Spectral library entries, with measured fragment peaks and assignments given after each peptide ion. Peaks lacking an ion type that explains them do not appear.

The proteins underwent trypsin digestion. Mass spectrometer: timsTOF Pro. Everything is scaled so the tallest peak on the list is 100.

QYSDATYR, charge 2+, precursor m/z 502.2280
321.154 (I=22) y2-NH3
338.182 (I=16) y2
422.205 (I=19) y3-NH3
439.230 (I=26) y3
493.238 (I=18) y4-NH3
510.268 (I=64) y4
547.214 (I=11) b5-H2O
607.283 (I=13) y5-H2O
625.292 (I=56) y5
712.325 (I=100) y6
875.389 (I=16) y7
Probability correct: 99%

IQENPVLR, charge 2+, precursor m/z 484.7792
225.125 (I=11) b2-NH3
226.082 (I=9) internal EN-H2O
244.095 (I=53) internal EN
271.176 (I=17) y2-NH3
371.190 (I=14) b3
467.299 (I=28) y4-NH3
581.337 (I=44) y5-NH3
598.368 (I=100) y5
681.357 (I=9) b6
710.386 (I=25) y6-NH3
727.408 (I=100) y6
838.436 (I=74) y7-NH3
855.467 (I=97) y7
Probability correct: 99%